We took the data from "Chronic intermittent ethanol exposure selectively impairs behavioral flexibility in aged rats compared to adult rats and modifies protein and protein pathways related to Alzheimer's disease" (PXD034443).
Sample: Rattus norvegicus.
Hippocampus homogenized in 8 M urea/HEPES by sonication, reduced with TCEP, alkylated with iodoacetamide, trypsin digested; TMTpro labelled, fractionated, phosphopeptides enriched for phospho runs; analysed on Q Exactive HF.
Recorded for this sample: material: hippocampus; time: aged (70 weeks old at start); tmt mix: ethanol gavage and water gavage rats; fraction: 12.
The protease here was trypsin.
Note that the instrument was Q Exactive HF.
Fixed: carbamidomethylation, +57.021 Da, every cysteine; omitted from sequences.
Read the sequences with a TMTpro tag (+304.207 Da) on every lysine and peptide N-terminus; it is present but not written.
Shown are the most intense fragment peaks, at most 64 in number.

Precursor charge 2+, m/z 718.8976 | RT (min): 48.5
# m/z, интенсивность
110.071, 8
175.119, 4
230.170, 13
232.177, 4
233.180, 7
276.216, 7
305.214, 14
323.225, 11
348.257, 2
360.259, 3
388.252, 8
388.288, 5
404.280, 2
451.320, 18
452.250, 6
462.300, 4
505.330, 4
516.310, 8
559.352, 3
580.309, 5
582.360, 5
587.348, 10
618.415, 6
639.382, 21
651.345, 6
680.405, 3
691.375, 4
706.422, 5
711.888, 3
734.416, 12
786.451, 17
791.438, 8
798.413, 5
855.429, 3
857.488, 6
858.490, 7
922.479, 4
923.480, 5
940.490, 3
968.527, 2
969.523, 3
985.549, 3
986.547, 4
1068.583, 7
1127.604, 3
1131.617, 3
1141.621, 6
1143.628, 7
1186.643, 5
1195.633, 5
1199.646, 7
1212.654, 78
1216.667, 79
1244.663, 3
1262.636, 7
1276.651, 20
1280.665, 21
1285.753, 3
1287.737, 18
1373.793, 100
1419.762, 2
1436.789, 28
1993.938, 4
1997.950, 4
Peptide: M[Oxidation]QAFGMK
Match probability: 90%
Competing matches: -
Formula: C51[13C]14H107N11[15N]4O16S2
Calculated mass: 1435.7813 Da
Error: -0.4 ppm
Intensity explained: 26%
Cleavages seen: 6 of 6
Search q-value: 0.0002
Source protein: D-3-phosphoglycerate dehydrogenase (Phgdh, O08651)
Explained peaks: p 1436.789 | y3 639.382 | y1 451.320 | y4 786.451 | cleaved tag 305.214 | b4-CH4SO 734.416 | b3-CH4SO 587.348 | b2-CH4SO 516.310 | b5-CH4SO 791.438 | y5 857.488 | b3 651.345 | b1 452.250 | y2 582.360 | b4 798.413 | b2 580.309 | b6-CH4SO 922.479 | b5 855.429 | y6 985.549 | y6-NH3+i 969.523 | y6-NH3 968.527